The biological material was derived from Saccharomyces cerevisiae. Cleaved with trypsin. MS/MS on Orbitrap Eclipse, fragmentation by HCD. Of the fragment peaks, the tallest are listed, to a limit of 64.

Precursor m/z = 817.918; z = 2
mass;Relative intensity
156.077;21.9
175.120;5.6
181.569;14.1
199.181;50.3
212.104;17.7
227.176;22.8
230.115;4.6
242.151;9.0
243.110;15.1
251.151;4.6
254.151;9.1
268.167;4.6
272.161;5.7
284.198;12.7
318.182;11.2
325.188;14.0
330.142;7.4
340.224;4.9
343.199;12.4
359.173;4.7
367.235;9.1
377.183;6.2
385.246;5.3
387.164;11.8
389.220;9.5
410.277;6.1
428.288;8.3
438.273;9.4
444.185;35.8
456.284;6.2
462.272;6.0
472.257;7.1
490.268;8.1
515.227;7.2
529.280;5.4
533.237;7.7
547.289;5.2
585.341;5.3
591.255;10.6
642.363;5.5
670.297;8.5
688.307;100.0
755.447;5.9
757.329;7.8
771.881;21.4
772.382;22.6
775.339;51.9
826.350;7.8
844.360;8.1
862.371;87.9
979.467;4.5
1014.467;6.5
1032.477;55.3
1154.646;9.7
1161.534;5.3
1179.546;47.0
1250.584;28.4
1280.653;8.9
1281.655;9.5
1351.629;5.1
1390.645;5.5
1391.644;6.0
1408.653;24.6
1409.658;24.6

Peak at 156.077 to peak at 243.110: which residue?
The residue matching the gap of 87.033 is serine (S), residue mass 87.032.

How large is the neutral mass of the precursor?
1633.821 Da, the result of (m/z minus 1.00728) times 2.

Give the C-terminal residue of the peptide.
It is histidine (H).

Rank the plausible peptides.
LLGTAFK[+42.0106]SSPFGGSSH
How sure: 0.99

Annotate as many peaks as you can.
mz,ion
156.077,y1
243.110,y2
330.142,y3
387.164,y4
444.185,y5
591.255,y6
688.307,y7
775.339,y8
862.371,y9
1032.477,y10
1179.546,y11
1250.584,y12
1351.629,y13
1408.653,y14
227.176,b2
284.198,b3
385.246,b4
456.284,b5
670.297,y7-H2O
757.329,y8-H2O
844.360,y9-H2O
1014.467,y10-H2O
1161.534,y11-H2O
1390.645,y14-H2O
367.235,b4-H2O
438.273,b5-H2O
585.341,b6-H2O
755.447,b7-H2O
199.181,a2
428.288,a5
212.104,int. GTA-H2O
230.115,int. GTA
254.151,int. LGT-H2O
272.161,int. LGT
318.182,int. FK[+42.0106]
343.199,int. LGTA
359.173,int. PFGG
377.183,int. GTAF
389.220,int. AFK[+42.0106]
490.268,int. TAFK[+42.0106]
533.237,int. PFGGSS
1391.644,y14-H2O 13C
1409.658,y14 13C

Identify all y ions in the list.
y1, y2, y3, y4, y5, y6, y7, y8, y9, y10, y11, y12, y13 and y14.